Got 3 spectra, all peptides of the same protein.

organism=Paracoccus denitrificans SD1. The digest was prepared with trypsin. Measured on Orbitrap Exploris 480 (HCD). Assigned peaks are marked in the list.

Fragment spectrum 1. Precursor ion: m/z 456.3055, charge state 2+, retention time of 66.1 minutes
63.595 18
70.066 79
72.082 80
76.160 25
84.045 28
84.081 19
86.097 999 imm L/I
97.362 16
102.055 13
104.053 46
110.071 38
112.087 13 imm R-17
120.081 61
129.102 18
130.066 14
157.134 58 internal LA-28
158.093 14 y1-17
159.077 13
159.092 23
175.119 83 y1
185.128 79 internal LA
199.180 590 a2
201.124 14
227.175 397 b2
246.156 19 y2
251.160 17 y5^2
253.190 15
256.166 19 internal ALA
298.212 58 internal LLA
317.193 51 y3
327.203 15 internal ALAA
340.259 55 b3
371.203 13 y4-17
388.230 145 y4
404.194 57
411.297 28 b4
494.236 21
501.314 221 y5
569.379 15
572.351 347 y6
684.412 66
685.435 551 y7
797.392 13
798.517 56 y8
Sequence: LLLALAAAR
Confidence: 0.99

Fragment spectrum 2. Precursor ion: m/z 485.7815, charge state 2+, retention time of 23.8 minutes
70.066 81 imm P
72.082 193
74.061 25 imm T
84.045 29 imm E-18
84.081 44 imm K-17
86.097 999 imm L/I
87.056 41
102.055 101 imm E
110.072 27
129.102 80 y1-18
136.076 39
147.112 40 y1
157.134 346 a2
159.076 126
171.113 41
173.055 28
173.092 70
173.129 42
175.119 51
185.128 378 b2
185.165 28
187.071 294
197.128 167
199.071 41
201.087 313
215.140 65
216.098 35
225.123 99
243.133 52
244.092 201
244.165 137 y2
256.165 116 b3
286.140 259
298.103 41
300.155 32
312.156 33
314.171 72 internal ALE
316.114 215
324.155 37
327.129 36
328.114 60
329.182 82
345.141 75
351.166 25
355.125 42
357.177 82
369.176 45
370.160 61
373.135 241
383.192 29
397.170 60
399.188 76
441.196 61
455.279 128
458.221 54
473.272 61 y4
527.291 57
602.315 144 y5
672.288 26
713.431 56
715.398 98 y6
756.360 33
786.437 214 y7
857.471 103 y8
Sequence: LAALETQPK
Confidence: 0.99

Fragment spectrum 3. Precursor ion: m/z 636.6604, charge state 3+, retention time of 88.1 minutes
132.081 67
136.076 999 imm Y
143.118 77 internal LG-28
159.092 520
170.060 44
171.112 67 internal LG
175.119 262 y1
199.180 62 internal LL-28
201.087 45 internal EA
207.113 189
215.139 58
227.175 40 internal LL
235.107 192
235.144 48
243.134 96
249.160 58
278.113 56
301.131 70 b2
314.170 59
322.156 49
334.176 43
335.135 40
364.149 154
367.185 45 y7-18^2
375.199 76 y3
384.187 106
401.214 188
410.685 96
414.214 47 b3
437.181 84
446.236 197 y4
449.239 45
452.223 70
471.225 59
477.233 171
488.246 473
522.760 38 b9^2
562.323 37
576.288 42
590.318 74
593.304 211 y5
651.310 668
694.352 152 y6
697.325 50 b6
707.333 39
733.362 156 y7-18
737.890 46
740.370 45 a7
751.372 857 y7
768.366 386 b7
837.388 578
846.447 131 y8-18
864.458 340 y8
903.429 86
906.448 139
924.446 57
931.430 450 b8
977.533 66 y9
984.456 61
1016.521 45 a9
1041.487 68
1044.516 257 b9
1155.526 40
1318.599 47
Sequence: YHLGPEAYLLGTFAAER
Confidence: 0.99
Likely also present: YAELIYNGFWYSPER [z=3] - b2 235.107, b3 364.149, y3 401.214, b4 477.233, y4 488.246, b5 590.318, y5 651.310, y6 837.388, b8 924.446, y7 984.456, y9 1155.526

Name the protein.
Transcriptional regulator, IclR family (Pden_4818, A1BBI5).

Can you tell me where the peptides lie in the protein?
LLLALAAAR (62-70), YHLGPEAYLLGTFAAER (81-97), LAALETQPK (267-275).

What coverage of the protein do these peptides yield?
In residues: 35 of 279, or 13%.